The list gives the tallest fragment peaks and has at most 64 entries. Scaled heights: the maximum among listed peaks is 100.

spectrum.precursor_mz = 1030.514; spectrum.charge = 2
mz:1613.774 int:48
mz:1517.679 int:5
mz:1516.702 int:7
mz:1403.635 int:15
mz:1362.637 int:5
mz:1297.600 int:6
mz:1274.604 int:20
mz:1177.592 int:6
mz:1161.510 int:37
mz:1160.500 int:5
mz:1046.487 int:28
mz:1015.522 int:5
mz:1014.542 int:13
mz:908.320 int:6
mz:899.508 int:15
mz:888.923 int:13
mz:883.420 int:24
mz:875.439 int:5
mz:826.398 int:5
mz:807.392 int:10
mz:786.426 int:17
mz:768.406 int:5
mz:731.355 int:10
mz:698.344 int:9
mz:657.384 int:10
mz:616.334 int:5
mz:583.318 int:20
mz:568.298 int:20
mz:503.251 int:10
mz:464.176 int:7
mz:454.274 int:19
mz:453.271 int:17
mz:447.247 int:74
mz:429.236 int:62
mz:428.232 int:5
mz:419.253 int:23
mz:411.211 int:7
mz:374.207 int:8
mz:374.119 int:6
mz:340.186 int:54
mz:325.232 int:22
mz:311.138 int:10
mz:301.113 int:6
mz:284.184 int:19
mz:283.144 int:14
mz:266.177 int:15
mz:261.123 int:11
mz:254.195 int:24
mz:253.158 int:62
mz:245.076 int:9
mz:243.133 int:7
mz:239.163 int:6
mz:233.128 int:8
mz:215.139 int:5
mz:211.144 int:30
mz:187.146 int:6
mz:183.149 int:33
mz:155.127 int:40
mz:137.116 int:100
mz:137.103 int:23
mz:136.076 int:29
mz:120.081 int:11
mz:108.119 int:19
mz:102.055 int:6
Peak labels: imm E = 102.055 | imm F = 120.081 | imm Y = 136.076 | y1-H2O = 137.116 | y1 = 155.127 | internal PL-CO = 183.149 | internal PL = 211.144 | internal LE-CO = 215.139 | internal YP-CO = 233.128 | internal LE = 243.133 | internal DE = 245.076 | y2 = 254.195 | internal YP = 261.123 | b2-H2O = 266.177 | internal FY-CO = 283.144 | b2 = 284.184 | internal GQD = 301.113 | internal FY = 311.138 | y3 = 325.232 | internal PLE = 340.186 | internal DEE = 374.119 | internal YPL = 374.207 | a3 = 419.253 | b3-H2O = 429.236 | b3 = 447.247 | internal PLEI = 453.271 | y4 = 454.274 | internal DYGQ = 464.176 | internal YPLE = 503.251 | internal PLEID = 568.298 | y5 = 583.318 | b5 = 657.384 | y6 = 698.344 | internal PLEIDY = 731.355 | b6 = 786.426 | y14 2+ = 807.392 | y7 = 826.398 | y8 = 883.420 | y15 2+ = 888.923 | b7 = 899.508 | b8 = 1014.542 | y9 = 1046.487 | y10 = 1161.510 | b9 = 1177.592 | y11 = 1274.604 | y12 = 1403.635 | y14 = 1613.774
Peptide: K[Label:13C(6)15N(2)]FYPLEIDYGQDEEAVK[Label:13C(6)15N(2)] (99%)
Elemental formula: C82[13C]12H138N16[15N]4O31
Monoisotopic mass: 2059.0121 Da
Share of listed intensity explained: 85%
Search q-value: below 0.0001
Observed mass: 2059.013 Da
Residues the ladder does not order: K1-F2, P4-L5

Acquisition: The biological source of the sample is Homo sapiens. Protein cleavage by trypsin. Spectra were acquired by HCD fragmentation; the instrument was Q Exactive.